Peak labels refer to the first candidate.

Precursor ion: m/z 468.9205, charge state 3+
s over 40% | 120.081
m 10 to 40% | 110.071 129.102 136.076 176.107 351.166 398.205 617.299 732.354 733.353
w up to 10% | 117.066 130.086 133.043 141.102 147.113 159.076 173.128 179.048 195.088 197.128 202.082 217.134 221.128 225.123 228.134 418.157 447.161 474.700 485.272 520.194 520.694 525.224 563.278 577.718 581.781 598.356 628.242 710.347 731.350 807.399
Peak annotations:
ion	m/z
y1+ +K	147.11
y4++ +STN	225.12
y5+ +N	563.28
y6+ +F	710.35
y7+ +P	807.40
b4+	485.27
b5+ +I	598.36
y1-H2O+	129.10
y1-NH3+	130.09
b3-H2O++	141.10
immonium F	120.08
Ranking:
1) KVAE[+57.0215]IPFNSTNK, probability 0.30
2) [+57.0215]-KVAEIPFNSTNK, probability 0.20
3) K[+57.0215]VAEIPFNSTNK, probability 0.10
Same sequence; the site is what is uncertain.
Neutral mass: 1403.740 Da

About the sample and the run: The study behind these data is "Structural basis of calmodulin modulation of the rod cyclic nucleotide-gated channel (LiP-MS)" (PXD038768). The sample is from Bos taurus. Sample details: material: rod outer segment membranes. Cleaved with trypsin. Instrument: Orbitrap Exploris 480, HCD.